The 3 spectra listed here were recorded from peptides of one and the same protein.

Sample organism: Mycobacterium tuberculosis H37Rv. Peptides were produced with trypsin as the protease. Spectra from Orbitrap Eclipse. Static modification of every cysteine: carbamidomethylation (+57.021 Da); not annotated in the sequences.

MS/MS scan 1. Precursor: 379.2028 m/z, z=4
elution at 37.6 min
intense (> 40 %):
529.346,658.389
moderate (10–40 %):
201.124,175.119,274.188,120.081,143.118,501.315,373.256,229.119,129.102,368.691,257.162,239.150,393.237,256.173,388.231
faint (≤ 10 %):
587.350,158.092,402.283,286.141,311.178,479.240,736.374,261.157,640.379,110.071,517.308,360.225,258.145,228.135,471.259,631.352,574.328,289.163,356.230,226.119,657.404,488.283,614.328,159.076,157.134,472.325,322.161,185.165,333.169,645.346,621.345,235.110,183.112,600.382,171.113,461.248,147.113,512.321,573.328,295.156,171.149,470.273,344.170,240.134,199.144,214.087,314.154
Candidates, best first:
#1 VRHIDDFNDKVR, 0.99
Fragment ions: 175.119 y1, 274.188 y2, 402.283 y3, 517.308 y4, 631.352 y5, 393.237 b3, 621.345 b5, 311.178 b5²⁺, 736.374 b6, 368.691 b6²⁺, 295.156 b7³⁺, 333.169 b8³⁺, 158.092 y1-NH3, 257.162 y2-NH3, 614.328 y5-NH3, 239.150 b2-NH3, 120.081 b2-NH3²⁺, 110.071 immonium H
Apparently also in the isolation window: TGVLVGGR [z=2] - 159.076 b2, 258.145 b3, 289.163 y3, 388.231 y4, 501.315 y5, 600.382 y6, 657.404 y7

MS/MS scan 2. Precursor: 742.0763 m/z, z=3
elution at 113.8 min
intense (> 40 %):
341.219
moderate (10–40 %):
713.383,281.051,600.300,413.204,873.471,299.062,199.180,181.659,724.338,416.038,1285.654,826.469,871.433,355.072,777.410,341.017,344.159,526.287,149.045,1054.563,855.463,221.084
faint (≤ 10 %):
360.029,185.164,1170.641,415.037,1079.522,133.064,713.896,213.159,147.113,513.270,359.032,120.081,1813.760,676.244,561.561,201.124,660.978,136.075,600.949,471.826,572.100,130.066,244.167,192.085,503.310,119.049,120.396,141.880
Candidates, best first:
#1 IVEGPYTLPSLDLLISGDPPK, 0.99
Fragment ions: 147.113 y1, 244.167 y2, 341.219 y3, 513.270 y5, 600.300 y6, 713.383 y7, 826.469 y8, 1054.563 y10, 213.159 b2, 873.471 b8, 1170.641 b11, 1285.654 b12, 855.463 b8-H2O, 185.164 a2, 201.124 SL internal, 413.204 PSLD internal, 526.287 PSLDL internal, 136.075 immonium Y

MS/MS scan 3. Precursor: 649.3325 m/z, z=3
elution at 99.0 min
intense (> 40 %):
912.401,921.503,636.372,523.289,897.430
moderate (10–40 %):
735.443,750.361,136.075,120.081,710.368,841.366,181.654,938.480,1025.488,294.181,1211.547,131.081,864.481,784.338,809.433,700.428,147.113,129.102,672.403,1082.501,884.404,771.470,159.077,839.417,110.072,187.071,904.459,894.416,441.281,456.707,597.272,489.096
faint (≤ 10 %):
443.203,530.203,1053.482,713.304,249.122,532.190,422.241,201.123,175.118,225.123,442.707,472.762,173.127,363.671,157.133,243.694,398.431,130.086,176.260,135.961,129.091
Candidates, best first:
#1 SAANTHMAGAIGEVLTQFK, 0.99
Fragment ions: 147.113 y1, 294.181 y2, 422.241 y3, 523.289 y4, 636.372 y5, 735.443 y6, 864.481 y7, 921.503 y8, 159.077 b2, 713.304 b7, 784.338 b8, 841.366 b9, 912.401 b10, 456.707 b10²⁺, 1025.488 b11, 1082.501 b12, 1211.547 b13, 129.102 y1-H2O, 130.086 y1-NH3, 597.272 b13-H2O²⁺, 131.081 a2, 884.404 a10, 187.071 GE internal, 110.072 immonium H, 120.081 immonium F

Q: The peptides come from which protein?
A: DNA translocase FtsK (ftsK, P9WNA3).

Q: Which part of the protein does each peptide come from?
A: IVEGPYTLPSLDLLISGDPPK (337-357), SAANTHMAGAIGEVLTQFK (360-378), VRHIDDFNDKVR (574-585).

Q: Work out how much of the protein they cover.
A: Covered: 52 of 831 residues = 6%.